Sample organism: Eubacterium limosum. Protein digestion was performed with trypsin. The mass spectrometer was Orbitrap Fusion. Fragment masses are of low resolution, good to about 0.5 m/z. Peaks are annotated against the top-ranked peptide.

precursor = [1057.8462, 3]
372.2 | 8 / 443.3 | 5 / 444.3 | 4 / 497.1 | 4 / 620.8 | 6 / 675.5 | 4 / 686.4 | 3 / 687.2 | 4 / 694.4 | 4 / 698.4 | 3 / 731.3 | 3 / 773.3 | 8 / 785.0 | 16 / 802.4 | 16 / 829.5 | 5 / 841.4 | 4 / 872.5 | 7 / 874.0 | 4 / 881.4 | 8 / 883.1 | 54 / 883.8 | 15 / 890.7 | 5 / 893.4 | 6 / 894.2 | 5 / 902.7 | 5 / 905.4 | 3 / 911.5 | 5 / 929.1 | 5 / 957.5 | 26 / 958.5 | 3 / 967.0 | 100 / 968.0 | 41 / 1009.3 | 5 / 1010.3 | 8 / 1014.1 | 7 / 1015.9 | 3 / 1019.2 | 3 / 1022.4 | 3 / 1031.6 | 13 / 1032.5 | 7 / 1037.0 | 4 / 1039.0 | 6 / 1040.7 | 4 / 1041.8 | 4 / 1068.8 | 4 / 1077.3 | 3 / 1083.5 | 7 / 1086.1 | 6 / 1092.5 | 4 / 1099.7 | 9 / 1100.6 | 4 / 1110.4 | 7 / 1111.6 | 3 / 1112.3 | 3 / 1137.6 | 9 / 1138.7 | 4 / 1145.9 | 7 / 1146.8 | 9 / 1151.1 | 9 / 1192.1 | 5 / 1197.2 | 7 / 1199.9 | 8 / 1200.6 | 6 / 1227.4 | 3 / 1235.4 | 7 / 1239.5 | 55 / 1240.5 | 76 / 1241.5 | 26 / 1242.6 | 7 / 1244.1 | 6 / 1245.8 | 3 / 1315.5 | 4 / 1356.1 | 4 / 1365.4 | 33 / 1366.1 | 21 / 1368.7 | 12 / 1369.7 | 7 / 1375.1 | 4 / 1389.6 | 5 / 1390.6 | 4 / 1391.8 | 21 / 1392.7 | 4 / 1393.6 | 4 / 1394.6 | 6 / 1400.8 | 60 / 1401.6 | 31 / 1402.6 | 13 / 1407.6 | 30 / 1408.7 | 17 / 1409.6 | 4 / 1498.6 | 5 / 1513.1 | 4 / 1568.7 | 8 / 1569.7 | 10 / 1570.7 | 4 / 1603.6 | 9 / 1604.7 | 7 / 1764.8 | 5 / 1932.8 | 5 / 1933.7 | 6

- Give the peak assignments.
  [(372.2, "y3"), (443.3, "y4"), (686.4, "y6"), (773.3, "y7"), (872.5, "y8"), (1240.5, "y12"), (1368.7, "y13"), (1568.7, "y15"), (785.0, "y15^2+"), (1764.8, "y17"), (883.1, "y17^2+"), (1932.8, "y19"), (967.0, "y19^2+"), (1031.6, "y20^2+"), (1145.9, "y22^2+"), (1245.8, "y24^2+"), (881.4, "b9"), (1110.4, "b11"), (1239.5, "b12"), (1407.6, "b14"), (1603.6, "b16"), (802.4, "b16^2+"), (1086.1, "b22^2+"), (1365.4, "b27^2+"), (1400.8, "b28^2+"), (1513.1, "b30^2+"), (1092.5, "b11-H2O"), (957.5, "b19-H2O^2+"), (1391.8, "b28-H2O^2+"), (1111.6, "b11 isotope"), (1241.5, "y12 isotope"), (1369.7, "y13 isotope"), (1408.7, "b14 isotope"), (1604.7, "b16 isotope"), (1933.7, "y19 isotope")]

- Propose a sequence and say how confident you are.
    HVASASEQAQTEPAPVAEQPAAEVSNEAPQK (99%)

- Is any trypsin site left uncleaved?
  Missed cleavages: none.